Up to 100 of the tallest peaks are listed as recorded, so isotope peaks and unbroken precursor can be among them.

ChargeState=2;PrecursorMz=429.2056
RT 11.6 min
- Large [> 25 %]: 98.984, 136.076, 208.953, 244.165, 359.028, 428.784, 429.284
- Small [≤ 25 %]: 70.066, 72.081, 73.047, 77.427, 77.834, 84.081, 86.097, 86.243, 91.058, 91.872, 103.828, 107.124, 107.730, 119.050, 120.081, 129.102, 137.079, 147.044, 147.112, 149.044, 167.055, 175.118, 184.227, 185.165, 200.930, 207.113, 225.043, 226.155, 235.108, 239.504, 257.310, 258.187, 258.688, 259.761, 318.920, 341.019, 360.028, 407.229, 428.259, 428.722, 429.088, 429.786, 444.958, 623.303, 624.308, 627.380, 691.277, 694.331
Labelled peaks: 147.112 is y1 +K, 244.165 is y2 +P, 407.229 is y3 +Y, 623.303 is y5 +SE, 235.108 is b2 +YA, 129.102 is y1-H2O, 226.155 is y2-H2O, 207.113 is a2, 70.066 is imm P, 84.081 is imm K-NH3, 136.076 is imm Y, 137.079 is imm Y M+1, 624.308 is y5 M+1
Ranking:
#1 YASEYPK | almost certain
Modifications: none
Elemental formula: C40H56N8O13
Share of listed intensity explained: 24%
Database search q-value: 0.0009
Protein match: Transketolase (ASPBRDRAFT_194499, A0A1L9UPI5)
Neutral mass: 856.397 Da

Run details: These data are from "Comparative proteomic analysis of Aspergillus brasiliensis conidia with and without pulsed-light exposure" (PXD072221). Sample from Aspergillus brasiliensis CBS 101740. Shotgun proteomics compared Aspergillus brasiliensis conidia exposed to a high-fluence pulsed-light treatment (xenon lamp) with untreated conidia, to assess molecular alterations such as oxidative damage. Four biological replicates per condition, label-free. Sample conditions: strain: CBS 101740; material: conidia; treatment: untreated control; dose: 0 J/cm2. The digesting enzyme was trypsin. The peptides were measured on Q Exactive HF.